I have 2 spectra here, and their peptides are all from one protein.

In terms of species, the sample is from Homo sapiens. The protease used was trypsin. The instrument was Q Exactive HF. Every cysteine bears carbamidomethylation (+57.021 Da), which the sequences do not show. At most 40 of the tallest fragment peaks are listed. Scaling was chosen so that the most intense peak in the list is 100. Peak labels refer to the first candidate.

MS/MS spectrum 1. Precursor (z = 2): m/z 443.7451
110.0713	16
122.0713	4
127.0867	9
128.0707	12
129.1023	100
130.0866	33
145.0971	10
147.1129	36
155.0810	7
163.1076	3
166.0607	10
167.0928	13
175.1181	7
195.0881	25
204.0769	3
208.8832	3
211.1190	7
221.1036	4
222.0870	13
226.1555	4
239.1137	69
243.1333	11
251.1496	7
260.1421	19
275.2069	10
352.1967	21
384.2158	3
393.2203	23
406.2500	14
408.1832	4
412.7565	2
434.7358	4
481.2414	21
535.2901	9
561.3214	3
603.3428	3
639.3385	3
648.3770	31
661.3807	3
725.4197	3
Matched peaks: 110.0713 -> immonium H, 129.1023 -> y1-H2O, 130.0866 -> y1-NH3, 147.1129 -> y1, 211.1190 -> a2, 221.1036 -> b2-H2O, 239.1137 -> b2, 243.1333 -> int(LE), 251.1496 -> int(HL), 260.1421 -> int(MK), 275.2069 -> y2, 352.1967 -> b3, 384.2158 -> y6-H2O++, 393.2203 -> y6++, 406.2500 -> y3, 434.7358 -> parent-H2O++, 481.2414 -> b4, 535.2901 -> y4, 648.3770 -> y5
What it could be:
- THLEMKK 99%

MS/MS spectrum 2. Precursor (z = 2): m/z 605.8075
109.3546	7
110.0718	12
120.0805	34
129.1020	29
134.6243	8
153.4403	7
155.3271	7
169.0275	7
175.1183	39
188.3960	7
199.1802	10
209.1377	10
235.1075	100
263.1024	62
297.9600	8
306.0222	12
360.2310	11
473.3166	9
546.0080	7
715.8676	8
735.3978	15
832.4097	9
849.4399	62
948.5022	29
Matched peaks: 120.0805 -> immonium F, 175.1183 -> y1, 235.1075 -> a2, 263.1024 -> b2, 360.2310 -> y3, 473.3166 -> y4, 735.3978 -> y6, 832.4097 -> y7-NH3, 849.4399 -> y7, 948.5022 -> y8
What it could be:
- DFVNMMLGKR 99%

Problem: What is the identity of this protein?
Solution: Allograft inflammatory factor 1-like (AIF1L, Q9BQI0).

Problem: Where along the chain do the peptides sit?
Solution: THLEMKK (84-90), DFVNMMLGKR (107-116).

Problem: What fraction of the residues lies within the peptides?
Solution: Of 150 residues, they cover 17 (11%).